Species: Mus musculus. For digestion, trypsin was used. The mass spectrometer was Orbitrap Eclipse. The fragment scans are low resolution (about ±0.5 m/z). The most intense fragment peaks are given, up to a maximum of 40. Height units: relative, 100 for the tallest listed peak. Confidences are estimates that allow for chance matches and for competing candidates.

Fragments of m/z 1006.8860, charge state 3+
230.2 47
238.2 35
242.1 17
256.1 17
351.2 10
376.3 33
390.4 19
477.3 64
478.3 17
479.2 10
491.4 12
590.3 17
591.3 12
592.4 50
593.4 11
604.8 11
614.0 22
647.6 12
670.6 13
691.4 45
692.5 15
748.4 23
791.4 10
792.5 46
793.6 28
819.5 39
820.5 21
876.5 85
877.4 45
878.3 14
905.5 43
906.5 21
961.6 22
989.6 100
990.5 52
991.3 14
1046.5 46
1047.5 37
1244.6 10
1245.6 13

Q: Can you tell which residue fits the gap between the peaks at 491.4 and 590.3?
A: A residue mass of 99.1, that of valine (V), matches the observed gap of 98.9.

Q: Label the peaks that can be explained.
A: {"376.3": "y1+ +K(+229.16)", "477.3": "y2+ +T", "592.4": "y3+ +D", "792.5": "y5+ +TV", "905.5": "y6+ +I", "491.4": "b2+ +(+229.16)-C(+57.02)T", "590.3": "b3+ +V", "748.4": "b5+ +TG", "819.5": "b6+ +A", "876.5": "b7+ +G", "989.6": "b8+ +I", "1046.5": "b9+ +G", "1244.6": "b11+ +PT", "670.6": "b12-H2O++", "961.6": "a8+", "691.4": "y4+ or b4+", "478.3": "y2+ isotope", "593.4": "y3+ isotope", "793.6": "y5+ isotope", "820.5": "b6+ isotope", "877.4": "b7+ isotope", "906.5": "y6+ isotope", "990.5": "b8+ isotope", "1047.5": "b9+ isotope"}

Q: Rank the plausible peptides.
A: (+229.16)-C(+57.02)TVTGAGIGPTIQIGEETVITVDTK(+229.16) (confidence 0.99)

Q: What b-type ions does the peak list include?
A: b2, b3, b5, b6, b7, b8, b9 and b11.

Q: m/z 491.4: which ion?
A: Ion: b2+. m/z: 491.4. Corresponds to the first 2 residues (CT), charge 1+.

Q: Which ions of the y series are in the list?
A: y1, y2, y3, y5 and y6.

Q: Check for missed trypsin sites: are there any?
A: No site was missed.